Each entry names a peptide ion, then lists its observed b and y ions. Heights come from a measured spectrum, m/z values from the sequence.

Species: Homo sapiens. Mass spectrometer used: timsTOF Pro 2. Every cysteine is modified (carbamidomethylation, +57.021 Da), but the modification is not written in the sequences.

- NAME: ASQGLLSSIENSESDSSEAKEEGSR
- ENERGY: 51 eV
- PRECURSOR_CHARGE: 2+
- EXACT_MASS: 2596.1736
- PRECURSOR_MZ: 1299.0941
m/z (Th)	Height [%]	label
448.215	66	y4
457.241	100	b5
577.258	77	y5
1079.496	68	y10
1281.555	46	y12

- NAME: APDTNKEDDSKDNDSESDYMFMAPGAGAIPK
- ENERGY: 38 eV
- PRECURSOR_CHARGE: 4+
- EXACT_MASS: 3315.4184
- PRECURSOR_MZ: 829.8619
m/z (Th)	Height [%]	label
244.166	38	y2
355.713	40	y8++
357.250	10	y3
391.232	31	y9++
456.752	24	y10++
530.286	31	y11++
556.345	20	y6
601.270	63	b11++
613.367	37	y7
627.310	16	b6
710.420	100	y8
781.457	62	y9
871.379	22	b8
912.497	33	y10
982.385	27	b18++
986.406	16	b9
1058.453	24	y20++
1059.566	14	y11
1063.917	47	b19++
1129.437	31	b20++
1202.972	30	b21++
1304.010	34	b23++

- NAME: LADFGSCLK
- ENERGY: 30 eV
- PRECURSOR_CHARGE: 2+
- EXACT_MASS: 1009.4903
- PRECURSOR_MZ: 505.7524
m/z (Th)	Height [%]	label
260.197	23	y2
300.155	34	b3
420.228	44	y3
564.281	70	y5
711.349	56	y6
826.376	100	y7
864.392	8	b8
897.413	83	y8

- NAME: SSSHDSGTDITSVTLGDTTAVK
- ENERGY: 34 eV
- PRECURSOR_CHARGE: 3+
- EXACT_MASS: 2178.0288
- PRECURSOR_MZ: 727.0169
m/z (Th)	Height [%]	label
317.218	100	y3
437.662	85	b9++
514.189	62	b5
519.314	35	y5
544.728	81	b11++
634.341	30	y6
637.778	85	b13++
688.302	70	b14++
691.362	40	y7
759.290	62	b8
773.355	93	b16++
804.446	45	y8
874.317	56	b9
905.494	94	y9
987.401	30	b10
1004.562	22	y10
1088.449	60	b11
1175.481	49	b12

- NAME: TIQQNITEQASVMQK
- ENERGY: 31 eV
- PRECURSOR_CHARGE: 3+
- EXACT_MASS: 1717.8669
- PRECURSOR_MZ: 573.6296
m/z (Th)	Height [%]	label
343.198	90	b3
406.212	64	y3
592.312	100	y5
663.349	74	y6
698.383	45	b6
920.451	37	y8
1021.498	82	y9

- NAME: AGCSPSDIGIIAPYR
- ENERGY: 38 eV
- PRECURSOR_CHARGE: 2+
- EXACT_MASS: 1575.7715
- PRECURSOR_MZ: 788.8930
m/z (Th)	Height [%]	label
289.096	71	b3
376.129	72	b4
435.235	71	y3
473.181	69	b5
506.272	100	y4
560.213	99	b6
619.356	80	y5
789.462	99	y7
1071.514	72	b11
1142.551	37	b12
1201.658	29	y11

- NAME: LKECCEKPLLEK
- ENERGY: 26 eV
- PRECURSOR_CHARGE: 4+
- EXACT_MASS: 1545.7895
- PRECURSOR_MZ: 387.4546
m/z (Th)	Height [%]	label
242.186	83	b2
276.155	67	y2
364.239	76	y6++
371.229	75	b3
389.239	49	y3
428.761	73	y7++
474.717	68	b7++
502.324	58	y4
508.776	58	y8++
523.244	100	b8++
531.260	58	b4
579.786	76	b9++
588.791	61	y9++
599.376	83	y5
653.312	77	y10++
691.290	27	b5
717.360	45	y11++
727.471	54	y6
820.333	49	b6
856.514	43	y7
948.428	48	b7
1016.544	19	y8
1176.575	48	y9

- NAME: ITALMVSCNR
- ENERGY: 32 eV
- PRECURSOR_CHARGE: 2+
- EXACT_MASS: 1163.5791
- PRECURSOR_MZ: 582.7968
m/z (Th)	Height [%]	label
286.176	32	b3
399.260	25	b4
449.193	18	y3
530.301	18	b5
536.225	36	y4
629.369	49	b6
635.293	44	y5
766.333	100	y6
879.418	26	y7
950.455	26	y8
1051.502	22	y9

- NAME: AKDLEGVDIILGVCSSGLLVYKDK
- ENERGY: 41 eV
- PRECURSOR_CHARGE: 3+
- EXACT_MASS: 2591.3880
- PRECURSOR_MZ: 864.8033
m/z (Th)	Height [%]	label
390.235	55	y3
428.250	60	b4
553.298	80	y4
555.314	43	y10++
557.293	23	b5
614.314	55	b6
635.329	86	y11++
652.366	62	y5
713.374	44	y13++
713.383	76	b7
765.451	43	y6
769.916	100	y14++
826.458	73	y15++
828.410	68	b8
883.000	80	y16++
935.556	36	y8
941.494	54	b9
990.048	46	y18++
1109.620	22	y10
1139.622	12	y21++
1167.662	92	b11
1197.135	45	y22++
1269.651	47	y11
1323.752	45	b13
1368.719	58	y12
1425.741	35	y13

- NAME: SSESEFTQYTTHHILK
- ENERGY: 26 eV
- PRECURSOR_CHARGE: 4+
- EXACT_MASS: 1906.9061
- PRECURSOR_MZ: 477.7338
m/z (Th)	Height [%]	label
304.114	100	b3
391.146	68	b4
510.340	51	y4
520.189	66	b5
570.812	87	y9++
621.336	24	y10++
647.399	46	y5
667.257	54	b6
748.446	43	y6
896.363	37	b8